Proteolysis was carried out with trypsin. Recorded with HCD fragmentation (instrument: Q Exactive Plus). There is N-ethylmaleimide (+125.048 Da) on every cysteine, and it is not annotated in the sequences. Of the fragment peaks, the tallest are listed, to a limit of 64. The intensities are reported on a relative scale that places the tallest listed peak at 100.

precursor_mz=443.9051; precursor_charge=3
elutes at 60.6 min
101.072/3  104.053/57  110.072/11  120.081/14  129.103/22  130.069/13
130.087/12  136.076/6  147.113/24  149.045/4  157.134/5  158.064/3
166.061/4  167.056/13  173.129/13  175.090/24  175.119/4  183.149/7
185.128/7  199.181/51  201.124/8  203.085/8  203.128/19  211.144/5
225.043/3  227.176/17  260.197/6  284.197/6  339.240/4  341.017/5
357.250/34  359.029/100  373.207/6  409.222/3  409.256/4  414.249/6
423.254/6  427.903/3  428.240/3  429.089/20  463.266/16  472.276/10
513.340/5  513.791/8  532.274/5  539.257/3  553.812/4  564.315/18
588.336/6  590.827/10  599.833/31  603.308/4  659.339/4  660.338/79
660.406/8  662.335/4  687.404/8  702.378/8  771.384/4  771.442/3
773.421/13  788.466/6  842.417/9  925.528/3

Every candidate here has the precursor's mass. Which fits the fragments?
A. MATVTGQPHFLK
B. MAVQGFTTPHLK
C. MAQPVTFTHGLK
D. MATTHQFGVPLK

Candidate D, MATTHQFGVPLK. Matched ions (b and y): 6 for A, 5 for B, 5 for C and 12 for D.

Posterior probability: 99%
Ion assignments: 101.072 [imm. Q]; 104.053 [imm. M]; 110.072 [imm. H]; 120.081 [imm. F]; 129.103 [y1-H2O]; 130.087 [y1-NH3]; 147.113 [y1]; 175.090 [a2]; 203.085 [b2]; 260.197 [y2]; 339.240 [y3-H2O]; 357.250 [y3]; 463.266 [y8^2]; 513.340 [y5]; 513.791 [y9^2]; 564.315 [y10^2]; 590.827 [y11-H2O^2]; 599.833 [y11^2]; 660.406 [y6]; 771.442 [y7-NH3]; 788.466 [y7]; 925.528 [y8]